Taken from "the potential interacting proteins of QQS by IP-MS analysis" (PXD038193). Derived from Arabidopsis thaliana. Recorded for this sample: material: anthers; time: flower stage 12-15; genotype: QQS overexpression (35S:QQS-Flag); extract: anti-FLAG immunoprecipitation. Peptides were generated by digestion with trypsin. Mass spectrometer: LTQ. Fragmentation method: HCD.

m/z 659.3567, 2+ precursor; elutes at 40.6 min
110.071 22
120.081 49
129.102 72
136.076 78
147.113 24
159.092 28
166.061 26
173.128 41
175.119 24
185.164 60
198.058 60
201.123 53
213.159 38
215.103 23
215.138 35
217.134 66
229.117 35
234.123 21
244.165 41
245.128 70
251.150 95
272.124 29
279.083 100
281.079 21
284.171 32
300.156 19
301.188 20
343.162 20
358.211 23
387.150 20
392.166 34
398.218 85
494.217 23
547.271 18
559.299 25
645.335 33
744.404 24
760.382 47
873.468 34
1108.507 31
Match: VDAAETLFLNPK
Est. probability: 0.80
Alternatives: something unlisted (confidence 0.20)
Matched peaks:
m/z 120.081: immonium F
m/z 129.102: y1-H2O+
m/z 147.113: y1+
m/z 215.103: b2+
m/z 244.165: y2+
m/z 358.211: y3+
Probably co-isolated: DGVDWVFVDHK, 2+, precursor 658.82. Ions: b3+ 272.124, y2+ 284.171, b4+ 387.150, y5+ 645.335, y6+ 744.404